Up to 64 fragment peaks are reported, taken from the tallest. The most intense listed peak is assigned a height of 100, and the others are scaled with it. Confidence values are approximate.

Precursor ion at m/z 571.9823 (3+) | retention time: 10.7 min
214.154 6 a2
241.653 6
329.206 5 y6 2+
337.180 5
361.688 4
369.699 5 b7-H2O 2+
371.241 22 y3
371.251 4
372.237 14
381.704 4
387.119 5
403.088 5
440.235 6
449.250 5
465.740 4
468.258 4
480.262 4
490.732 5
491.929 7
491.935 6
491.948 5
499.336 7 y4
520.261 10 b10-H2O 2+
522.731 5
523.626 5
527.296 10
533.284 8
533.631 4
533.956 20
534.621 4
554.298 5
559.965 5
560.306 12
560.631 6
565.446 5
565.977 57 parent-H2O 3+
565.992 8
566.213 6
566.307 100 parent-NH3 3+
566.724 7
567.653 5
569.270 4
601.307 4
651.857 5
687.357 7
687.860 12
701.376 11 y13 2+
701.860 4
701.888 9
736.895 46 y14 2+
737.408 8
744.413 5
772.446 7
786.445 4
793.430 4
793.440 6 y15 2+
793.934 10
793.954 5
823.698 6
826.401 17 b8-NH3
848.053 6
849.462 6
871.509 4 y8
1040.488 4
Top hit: QLAGTRESVDSAKPRV
Assignment confidence: confident
PTMs: none; Backbone bonds with an ion: 7 of 15; Protein: Vasopressin-neurophysin 2-copeptin (Avp, P35455); Species: Mus musculus; Measured neutral mass: 1712.925 Da; Residues the ladder does not order: G4-S8, V9-D10, S11-A12, P14-V16

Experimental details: Material from Mus musculus was analysed. The sample: material: plasma; extract: endogenous peptide extract. The spectra come from peptides that were not subjected to protease digestion. Data were collected on timsTOF HT.